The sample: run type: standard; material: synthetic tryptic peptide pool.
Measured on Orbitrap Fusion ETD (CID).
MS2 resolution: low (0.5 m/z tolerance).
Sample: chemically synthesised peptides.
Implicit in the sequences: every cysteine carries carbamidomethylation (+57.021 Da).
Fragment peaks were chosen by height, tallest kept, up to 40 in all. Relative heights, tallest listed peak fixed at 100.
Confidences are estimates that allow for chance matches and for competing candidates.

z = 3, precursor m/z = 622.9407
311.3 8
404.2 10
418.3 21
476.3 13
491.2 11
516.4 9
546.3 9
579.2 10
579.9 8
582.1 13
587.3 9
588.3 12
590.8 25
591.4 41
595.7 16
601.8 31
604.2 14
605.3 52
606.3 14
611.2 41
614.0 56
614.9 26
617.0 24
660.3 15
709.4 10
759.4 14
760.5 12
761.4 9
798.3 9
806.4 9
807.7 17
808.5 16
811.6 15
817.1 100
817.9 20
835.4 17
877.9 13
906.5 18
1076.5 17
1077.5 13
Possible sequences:
#1 SM(ox)SEVHTDEPEDFISK, probability 65%
Observed mass: 1865.800 Da
Annotation:
311.3 8 ?
404.2 10 ?
418.3 21 y7++
476.3 13 y4-H2O
491.2 11 ?
516.4 9 ?
546.3 9 ?
579.2 10 ?
579.9 8 ?
582.1 13 ?
587.3 9 ?
588.3 12 ?
590.8 25 y10++
591.4 41 ?
595.7 16 ?
601.8 31 ?
604.2 14 ?
605.3 52 ?
606.3 14 ?
611.2 41 ?
614.0 56 ?
614.9 26 ?
617.0 24 parent-H2O+++
660.3 15 ?
709.4 10 ?
759.4 14 ?
760.5 12 ?
761.4 9 ?
798.3 9 ?
806.4 9 ?
807.7 17 ?
808.5 16 ?
811.6 15 ?
817.1 100 y14++
817.9 20 ?
835.4 17 y7
877.9 13 ?
906.5 18 ?
1076.5 17 ?
1077.5 13 ?